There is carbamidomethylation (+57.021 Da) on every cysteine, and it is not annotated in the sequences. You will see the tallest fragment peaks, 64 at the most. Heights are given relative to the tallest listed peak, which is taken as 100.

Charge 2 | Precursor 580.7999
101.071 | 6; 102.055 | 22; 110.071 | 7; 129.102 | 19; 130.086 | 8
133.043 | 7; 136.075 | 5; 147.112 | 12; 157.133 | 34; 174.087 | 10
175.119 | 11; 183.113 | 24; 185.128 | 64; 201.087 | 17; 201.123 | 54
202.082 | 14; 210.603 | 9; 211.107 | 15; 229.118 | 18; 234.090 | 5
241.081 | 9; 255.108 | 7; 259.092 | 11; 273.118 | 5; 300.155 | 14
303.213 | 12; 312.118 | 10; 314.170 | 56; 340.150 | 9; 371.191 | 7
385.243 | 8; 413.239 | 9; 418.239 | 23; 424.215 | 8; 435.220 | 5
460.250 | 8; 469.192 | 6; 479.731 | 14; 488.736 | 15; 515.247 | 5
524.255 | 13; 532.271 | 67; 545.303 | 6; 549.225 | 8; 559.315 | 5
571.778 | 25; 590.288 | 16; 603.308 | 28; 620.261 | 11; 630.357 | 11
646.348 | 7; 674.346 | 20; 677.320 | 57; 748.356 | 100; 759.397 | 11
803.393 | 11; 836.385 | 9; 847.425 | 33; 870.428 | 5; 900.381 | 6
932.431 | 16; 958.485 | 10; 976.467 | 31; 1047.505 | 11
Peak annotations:
147.112  y1
303.213  y2
418.239  y3
590.288  y5
677.320  y6
748.356  y7
847.425  y8
424.215  y8++
976.467  y9
488.736  y9++
1047.505  y10
524.255  y10++
185.128  b2
314.170  b3
413.239  b4
129.102  y1-H2O
130.086  y1-NH3
479.731  y9-H2O++
515.247  y10-H2O++
157.133  a2
385.243  a4
201.087  AE internal
201.123  EV-CO internal
211.107  EV-H2O internal
229.118  EV internal
300.155  AEV internal
371.191  AEVA internal
102.055  imm. E
Top candidate: LAEVASGDDRK
Posterior probability: 99%
Theoretical neutral mass: 1159.5833 Da | Share of listed intensity explained: 62% | Bonds covered: 9 of 10 | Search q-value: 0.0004 | Observed mass: 1159.585 Da | Peptide ends: one end was not made by the enzyme | Order not fixed by the main ion series: G7-D8

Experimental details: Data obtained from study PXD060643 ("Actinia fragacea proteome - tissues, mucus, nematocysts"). Source species: Actinia fragacea. Experimental condition: extract: SDT buffer protein extract, trypsin digest. Protease used: trypsin. Instrument | Q Exactive HF.